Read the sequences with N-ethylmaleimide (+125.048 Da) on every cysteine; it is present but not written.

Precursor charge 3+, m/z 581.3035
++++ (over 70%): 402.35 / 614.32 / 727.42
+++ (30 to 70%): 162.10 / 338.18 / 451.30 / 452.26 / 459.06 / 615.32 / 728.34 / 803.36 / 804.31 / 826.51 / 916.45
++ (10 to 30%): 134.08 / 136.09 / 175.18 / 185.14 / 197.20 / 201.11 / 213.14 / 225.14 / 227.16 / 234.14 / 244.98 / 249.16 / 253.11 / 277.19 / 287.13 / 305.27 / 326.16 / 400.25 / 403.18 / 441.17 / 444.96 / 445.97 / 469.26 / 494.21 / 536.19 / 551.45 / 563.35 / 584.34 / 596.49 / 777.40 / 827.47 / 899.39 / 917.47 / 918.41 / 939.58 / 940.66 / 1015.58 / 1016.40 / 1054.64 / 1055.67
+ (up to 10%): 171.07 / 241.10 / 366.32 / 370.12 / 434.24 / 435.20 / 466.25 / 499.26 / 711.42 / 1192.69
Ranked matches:
1. (ac)-FDFVHDLVLYLYR, probability 70%
Fragment matches: 136.09 (immonium Y) | 162.10 (a1) | 175.18 (y1) | 277.19 (a2) | 287.13 (b2-18) | 305.27 (b2) | 338.18 (y2) | 402.35 (b6^2+) | 434.24 (b3-18 or y3-17) | 451.30 (y3) | 459.06 (b7^2+) | 499.26 (b8-18^2+) | 596.49 (y9^2+) | 614.32 (y4) | 615.32 (y4 isotope) | 727.42 (y5) | 728.34 (y5 isotope) | 777.40 (y12^2+) | 803.36 (b6) | 826.51 (y6) | 827.47 (y6 isotope) | 916.45 (b7) | 939.58 (y7) | 940.66 (y7 isotope) | 1015.58 (b8) | 1016.40 (b8 isotope) | 1054.64 (y8) | 1055.67 (y8 isotope)

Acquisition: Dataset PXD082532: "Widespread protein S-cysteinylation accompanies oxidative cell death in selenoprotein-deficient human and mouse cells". The study covers Homo sapiens and Mus musculus. Sample conditions: extract: in-gel tryptic digest. The digest was prepared with trypsin. Acquisition details: instrument Orbitrap Fusion Lumos, fragmentation HCD. Low-resolution MS/MS; allow 0.5 m/z on fragment masses.